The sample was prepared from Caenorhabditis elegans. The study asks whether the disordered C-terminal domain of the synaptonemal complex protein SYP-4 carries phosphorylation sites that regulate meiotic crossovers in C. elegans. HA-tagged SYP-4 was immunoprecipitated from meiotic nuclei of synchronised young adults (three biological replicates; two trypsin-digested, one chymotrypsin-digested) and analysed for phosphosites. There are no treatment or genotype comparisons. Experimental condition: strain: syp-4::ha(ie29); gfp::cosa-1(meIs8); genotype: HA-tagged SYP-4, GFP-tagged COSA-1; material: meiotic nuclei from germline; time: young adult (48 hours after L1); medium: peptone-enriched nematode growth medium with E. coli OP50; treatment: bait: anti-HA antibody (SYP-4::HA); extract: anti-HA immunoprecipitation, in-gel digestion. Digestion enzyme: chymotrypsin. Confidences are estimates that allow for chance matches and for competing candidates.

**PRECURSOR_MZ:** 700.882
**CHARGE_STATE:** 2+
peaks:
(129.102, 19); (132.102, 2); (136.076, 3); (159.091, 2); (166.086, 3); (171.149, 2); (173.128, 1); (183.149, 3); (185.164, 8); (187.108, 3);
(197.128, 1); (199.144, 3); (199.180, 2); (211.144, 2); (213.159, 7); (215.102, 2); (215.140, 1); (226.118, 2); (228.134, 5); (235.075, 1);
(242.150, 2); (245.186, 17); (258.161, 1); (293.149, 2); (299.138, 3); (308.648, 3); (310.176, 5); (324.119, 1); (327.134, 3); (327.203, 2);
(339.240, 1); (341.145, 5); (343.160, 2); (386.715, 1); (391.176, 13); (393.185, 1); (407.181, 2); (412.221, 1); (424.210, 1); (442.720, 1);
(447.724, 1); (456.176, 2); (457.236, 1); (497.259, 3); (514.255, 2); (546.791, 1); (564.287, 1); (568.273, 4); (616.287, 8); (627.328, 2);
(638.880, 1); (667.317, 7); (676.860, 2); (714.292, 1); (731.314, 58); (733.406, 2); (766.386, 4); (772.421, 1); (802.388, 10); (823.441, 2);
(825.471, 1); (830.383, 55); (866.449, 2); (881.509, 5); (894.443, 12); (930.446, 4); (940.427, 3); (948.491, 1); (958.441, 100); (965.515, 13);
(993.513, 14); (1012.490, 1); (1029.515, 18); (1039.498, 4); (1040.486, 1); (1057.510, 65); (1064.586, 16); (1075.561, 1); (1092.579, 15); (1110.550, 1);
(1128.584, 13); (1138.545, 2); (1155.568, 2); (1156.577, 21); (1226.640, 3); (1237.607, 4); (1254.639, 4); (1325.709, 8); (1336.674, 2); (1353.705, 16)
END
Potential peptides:
- RSM(ox)PQDVQVVLL - 99%
Modifications: oxidation on M3; Calculated mass: 1399.7493 Da; Explained intensity: 75%; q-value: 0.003; Stretches of unproven order: R1-M3, P4-Q5
Peak annotations: 958.441 (b8), 1057.510 (b9), 731.314 (b6), 830.383 (b7), 1156.577 (b10), 1029.515 (a9), 245.186 (y2), 1092.579 (b10-CH4SO), 993.513 (b9-CH4SO), 391.176 (b3), 1128.584 (a10), 894.443 (b8-CH4SO), 802.388 (a7), 185.164 (internal-VL-CO), 616.287 (b5), 667.317 (b6-CH4SO), 213.159 (internal-VL), 228.134 (internal-VQ), 341.145 (internal-PQD), 930.446 (a8), 568.273 (internal-PQDVQ), 1039.498 (b9-H2O), 766.386 (b7-CH4SO), 1226.640 (y11-H2O), 940.427 (b8-H2O), 199.144 (internal-VV), 187.108 (internal-DV-CO), 343.160 (internal-QDV), 226.118 (internal-PQ), 132.102 (y1), 327.203 (internal-VQV), 171.149 (internal-VV-CO), 407.181 (b7-NH3++), 215.102 (internal-DV), 714.292 (b6-NH3), 1040.486 (b9-NH3), 235.075 (internal-SM(ox))